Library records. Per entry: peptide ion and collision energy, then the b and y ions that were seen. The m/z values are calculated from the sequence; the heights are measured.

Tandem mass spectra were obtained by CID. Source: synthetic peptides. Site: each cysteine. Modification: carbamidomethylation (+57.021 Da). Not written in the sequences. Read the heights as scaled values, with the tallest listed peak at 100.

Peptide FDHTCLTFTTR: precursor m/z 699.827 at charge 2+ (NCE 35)
<pre>
263.103 1 = b(2)
276.167 2 = y(2)
313.169 1 = y(5)++
331.124 1 = b(5)++
377.214 6 = y(3)
400.162 10 = b(3)
438.189 1 = b(7)++
449.726 1 = y(7)++
500.250 1 = y(8)++
501.209 8 = b(4)
524.283 14 = y(4)
562.247 1 = b(9)++
568.779 100 = y(9)++
625.330 21 = y(5)
626.293 12 = y(10)++
661.240 7 = b(5)
738.414 17 = y(6)
774.324 9 = b(6)
875.372 6 = b(7)
898.445 44 = y(7)
999.493 46 = y(8)
1022.440 5 = b(8)
1123.488 2 = b(9)
1136.552 3 = y(9)
1224.535 1 = b(10)
1251.579 1 = y(10)
</pre>

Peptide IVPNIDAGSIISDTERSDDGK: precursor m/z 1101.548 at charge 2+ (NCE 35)
<pre>
319.161 1 = y(3)
424.255 1 = b(4)
434.188 1 = y(4)
521.220 2 = y(5)
537.340 1 = b(5)
555.239 1 = y(10)++
652.366 1 = b(6)
668.323 1 = y(12)++
677.321 2 = y(6)
740.350 1 = y(14)++
775.868 2 = y(15)++
780.425 1 = b(8)
806.364 2 = y(7)
841.441 1 = b(16)++
867.457 2 = b(9)
884.957 2 = b(17)++
889.924 2 = y(17)++
907.412 8 = y(8)
942.471 1 = b(18)++
946.945 2 = y(18)++
980.541 1 = b(10)
995.472 100 = y(19)++
999.984 5 = b(19)++
1022.439 2 = y(9)
1028.495 3 = b(20)++
1045.006 3 = y(20)++
1093.625 1 = b(11)
1109.471 3 = y(10)
1180.657 1 = b(12)
1222.555 5 = y(11)
1295.684 1 = b(13)
1335.639 3 = y(12)
1396.732 1 = b(14)
1422.671 2 = y(13)
1479.692 4 = y(14)
1525.774 1 = b(15)
1550.729 9 = y(15)
1665.756 3 = y(16)
1681.875 1 = b(16)
1768.908 1 = b(17)
1778.840 1 = y(17)
1883.935 1 = b(18)
1892.883 1 = y(18)
1989.936 1 = y(19)
1998.961 4 = b(19)
</pre>

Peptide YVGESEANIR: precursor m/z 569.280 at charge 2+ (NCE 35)
<pre>
175.119 1 = y(1)
263.139 20 = b(2)
288.203 2 = y(2)
320.160 2 = b(3)
345.182 1 = y(6)++
402.246 4 = y(3)
409.704 1 = y(7)++
438.215 2 = y(8)++
449.203 8 = b(4)
473.283 8 = y(4)
487.749 4 = y(9)++
536.235 2 = b(5)
602.326 7 = y(5)
665.278 2 = b(6)
689.358 28 = y(6)
736.315 1 = b(7)
818.400 5 = y(7)
850.358 1 = b(8)
875.422 100 = y(8)
963.442 2 = b(9)
974.490 1 = y(9)
</pre>

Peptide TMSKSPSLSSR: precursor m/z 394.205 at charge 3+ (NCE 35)
<pre>
175.095 1 = y(3)++
175.119 1 = y(1)
231.637 1 = y(4)++
233.095 10 = b(2)
262.151 1 = y(2)
268.131 1 = b(5)++
275.153 1 = y(5)++
316.657 1 = b(6)++
320.127 1 = b(3)
323.680 1 = y(6)++
349.183 8 = y(3)
360.173 2 = b(7)++
416.715 1 = b(8)++
431.243 1 = y(8)++
448.222 1 = b(4)
460.231 1 = b(9)++
462.267 3 = y(4)
474.759 100 = y(9)++
503.747 1 = b(10)++
535.254 1 = b(5)
540.279 6 = y(10)++
549.299 1 = y(5)
632.307 1 = b(6)
646.352 1 = y(6)
719.339 1 = b(7)
733.384 3 = y(7)
832.423 1 = b(8)
</pre>

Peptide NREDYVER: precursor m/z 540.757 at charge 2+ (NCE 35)
<pre>
175.119 26 = y(1)
258.114 1 = b(4)++
271.151 6 = b(2)
283.650 1 = y(4)++
304.162 4 = y(2)
341.164 1 = y(5)++
389.180 1 = b(6)++
400.194 6 = b(3)
403.230 5 = y(3)
483.736 5 = y(7)++
515.221 93 = b(4)
566.293 100 = y(4)
678.284 12 = b(5)
681.320 16 = y(5)
777.353 23 = b(6)
810.363 19 = y(6)
906.395 90 = b(7)
</pre>

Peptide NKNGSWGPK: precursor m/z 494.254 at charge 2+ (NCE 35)
<pre>
147.113 3 = y(1)
243.145 22 = b(2)
244.137 8 = y(4)++
244.166 8 = y(2)
251.124 1 = b(5)++
287.653 1 = y(5)++
301.187 5 = y(3)
316.164 2 = y(6)++
344.164 1 = b(6)++
357.188 10 = b(3)
373.185 7 = y(7)++
414.210 8 = b(4)
437.233 23 = y(8)++
487.266 14 = y(4)
501.242 4 = b(5)
574.298 9 = y(5)
631.320 28 = y(6)
687.321 8 = b(6)
744.342 22 = b(7)
745.363 100 = y(7)
841.395 6 = b(8)
873.458 8 = y(8)
</pre>

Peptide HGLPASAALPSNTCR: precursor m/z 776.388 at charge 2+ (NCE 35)
<pre>
308.172 17 = b(3)
335.150 1 = y(2)
353.188 1 = b(8)++
405.224 1 = b(4)
424.208 1 = y(7)++
436.197 2 = y(3)
458.256 2 = b(10)++
476.262 3 = b(5)
495.245 1 = y(9)++
501.772 1 = b(11)++
538.761 2 = y(10)++
550.240 3 = y(4)
558.793 3 = b(12)++
563.294 2 = b(6)
574.280 1 = y(11)++
609.317 1 = b(13)++
622.806 11 = y(12)++
634.331 7 = b(7)
637.272 3 = y(5)
679.348 15 = y(13)++
689.333 1 = b(14)++
705.368 11 = b(8)
707.859 1 = y(14)++
734.325 52 = y(6)
818.452 32 = b(9)
847.409 14 = y(7)
915.505 1 = b(10)
918.446 16 = y(8)
989.483 8 = y(9)
1002.537 1 = b(11)
1076.515 8 = y(10)
1116.580 1 = b(12)
1147.552 4 = y(11)
1217.627 1 = b(13)
1244.605 100 = y(12)
1357.689 7 = y(13)
1377.658 2 = b(14)
1414.711 3 = y(14)
</pre>

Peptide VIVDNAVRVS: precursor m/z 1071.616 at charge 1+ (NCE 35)
<pre>
312.228 1 = b(3)
361.219 1 = y(3)
427.255 1 = b(4)
460.288 1 = y(4)
531.325 2 = y(5)
541.298 1 = b(5)
612.335 4 = b(6)
645.368 100 = y(6)
711.404 2 = b(7)
760.395 3 = y(7)
859.463 1 = y(8)
867.505 47 = b(8)
966.573 30 = b(9)
972.547 1 = y(9)
</pre>

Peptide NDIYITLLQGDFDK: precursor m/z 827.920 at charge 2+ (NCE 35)
<pre>
262.140 2 = y(2)
343.161 38 = b(3)
409.208 11 = y(3)
468.245 1 = y(8)++
506.225 28 = b(4)
524.235 17 = y(4)
575.311 2 = y(10)++
581.257 77 = y(5)
619.309 32 = b(5)
709.315 64 = y(6)
713.385 6 = y(12)++
720.356 19 = b(6)
770.898 3 = y(13)++
822.399 25 = y(7)
833.440 9 = b(7)
935.483 31 = y(8)
946.524 52 = b(8)
1036.531 100 = y(9)
1074.583 36 = b(9)
1131.604 17 = b(10)
1149.615 53 = y(10)
1246.631 10 = b(11)
1312.678 67 = y(11)
1393.700 6 = b(12)
1425.762 5 = y(12)
1508.727 7 = b(13)
</pre>